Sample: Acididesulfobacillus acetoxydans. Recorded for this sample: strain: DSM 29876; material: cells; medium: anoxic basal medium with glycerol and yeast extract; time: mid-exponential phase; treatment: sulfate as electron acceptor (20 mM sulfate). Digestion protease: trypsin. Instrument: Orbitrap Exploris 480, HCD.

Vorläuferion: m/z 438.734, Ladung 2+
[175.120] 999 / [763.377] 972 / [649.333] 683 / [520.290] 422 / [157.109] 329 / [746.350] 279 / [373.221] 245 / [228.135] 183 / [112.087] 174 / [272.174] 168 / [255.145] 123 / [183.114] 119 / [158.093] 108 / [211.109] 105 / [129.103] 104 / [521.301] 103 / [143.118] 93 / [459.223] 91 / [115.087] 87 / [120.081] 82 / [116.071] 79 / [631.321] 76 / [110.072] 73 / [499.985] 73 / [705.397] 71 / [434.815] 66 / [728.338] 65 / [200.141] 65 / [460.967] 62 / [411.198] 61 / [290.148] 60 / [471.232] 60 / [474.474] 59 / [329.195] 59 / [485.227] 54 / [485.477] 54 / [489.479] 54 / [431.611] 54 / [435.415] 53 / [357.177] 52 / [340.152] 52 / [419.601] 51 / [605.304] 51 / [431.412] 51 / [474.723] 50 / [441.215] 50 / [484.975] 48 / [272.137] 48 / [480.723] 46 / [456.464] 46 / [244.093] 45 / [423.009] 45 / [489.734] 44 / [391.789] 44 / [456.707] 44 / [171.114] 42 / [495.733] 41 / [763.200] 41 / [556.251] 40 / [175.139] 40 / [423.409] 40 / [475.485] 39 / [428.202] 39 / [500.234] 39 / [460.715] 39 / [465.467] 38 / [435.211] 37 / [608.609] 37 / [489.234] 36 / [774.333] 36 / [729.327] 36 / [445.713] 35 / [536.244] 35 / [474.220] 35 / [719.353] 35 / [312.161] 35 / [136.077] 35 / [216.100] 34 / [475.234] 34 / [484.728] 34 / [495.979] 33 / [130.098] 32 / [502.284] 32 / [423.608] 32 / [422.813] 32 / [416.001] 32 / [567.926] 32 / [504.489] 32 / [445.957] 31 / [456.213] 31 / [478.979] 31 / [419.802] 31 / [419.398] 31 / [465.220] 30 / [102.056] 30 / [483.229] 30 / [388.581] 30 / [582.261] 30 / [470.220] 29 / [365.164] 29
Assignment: INEFTPR
ID confidence: 0.99
Mods: none | Formula: C39H61N11O12 | Share of listed intensity explained: 58% | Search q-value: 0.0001 | Source protein: Formate C-acetyltransferase (DEACI_0759, A0A8S0W6S0) | Position in protein: 367-373 | Species: Acididesulfobacillus acetoxydans
Assigned peaks: [(102.06, "immonium E"), (112.09, "immonium R-NH3"), (120.08, "immonium F"), (157.11, "y(1)-H2O"), (158.09, "y(1)-NH3"), (175.12, "y(1)"), (200.14, "a(2)"), (211.11, "b(2)-NH3"), (216.10, "int(NE-CO)"), (228.14, "b(2)"), (244.09, "int(NE)"), (255.15, "y(2)-NH3"), (272.17, "y(2)"), (340.15, "b(3)-NH3"), (357.18, "b(3)"), (373.22, "y(3)"), (502.28, "y(4)-H2O"), (520.29, "y(4)"), (631.32, "y(5)-H2O"), (649.33, "y(5)"), (746.35, "y(6)-NH3"), (763.38, "y(6)")]